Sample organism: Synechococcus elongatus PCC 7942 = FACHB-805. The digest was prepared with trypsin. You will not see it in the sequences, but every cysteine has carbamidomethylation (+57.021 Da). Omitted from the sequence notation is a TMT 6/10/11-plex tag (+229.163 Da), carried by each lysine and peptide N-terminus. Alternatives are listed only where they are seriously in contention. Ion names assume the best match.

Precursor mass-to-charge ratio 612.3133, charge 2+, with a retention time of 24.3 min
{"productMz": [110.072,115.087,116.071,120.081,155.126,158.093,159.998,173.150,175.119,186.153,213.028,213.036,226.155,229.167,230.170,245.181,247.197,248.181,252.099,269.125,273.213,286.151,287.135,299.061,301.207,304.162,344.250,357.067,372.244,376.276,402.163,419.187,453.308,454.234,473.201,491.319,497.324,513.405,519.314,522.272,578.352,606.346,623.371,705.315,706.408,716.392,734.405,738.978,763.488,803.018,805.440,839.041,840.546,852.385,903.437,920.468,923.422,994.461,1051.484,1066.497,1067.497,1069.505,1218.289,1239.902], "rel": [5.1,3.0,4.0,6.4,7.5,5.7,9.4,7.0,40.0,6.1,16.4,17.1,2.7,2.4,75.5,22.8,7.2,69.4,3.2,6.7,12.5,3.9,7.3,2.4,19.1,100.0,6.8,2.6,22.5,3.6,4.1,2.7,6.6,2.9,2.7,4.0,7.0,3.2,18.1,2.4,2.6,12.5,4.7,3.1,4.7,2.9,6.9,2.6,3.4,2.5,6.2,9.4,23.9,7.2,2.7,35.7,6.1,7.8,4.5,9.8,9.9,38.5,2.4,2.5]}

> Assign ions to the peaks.
175.119,y1+ +R
304.162,y2+ +E
419.187,y3+ +D
705.315,y6+ +SQA
852.385,y7+ +F
923.422,y8+ +A
301.207,b1+ +A
372.244,b2+ +A
519.314,b3+ +F
606.346,b4+ +S
734.405,b5+ +Q
805.440,b6+ +A
920.468,b7+ +D
158.093,y1-NH3+
286.151,y2-H2O+
287.135,y2-NH3+
402.163,y3-NH3+
473.201,y4-NH3+
716.392,b5-H2O+
903.437,b7-NH3+
273.213,a1+
344.250,a2+
491.319,a3+
578.352,a4+
706.408,a5+
120.081,Imm-F
230.170,intact tag

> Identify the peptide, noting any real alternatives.
AAFSQADER
ID confidence: 0.99

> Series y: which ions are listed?
y1, y2, y3, y6, y7 and y8.

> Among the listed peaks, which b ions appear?
b1, b2, b3, b4, b5, b6 and b7.

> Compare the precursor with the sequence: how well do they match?
The theoretical m/z is 612.3145, which gives an error of -2.0 ppm.

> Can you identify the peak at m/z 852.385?
m/z 852.385 = y7+; the last 7 residues (FSQADER), charge 1+.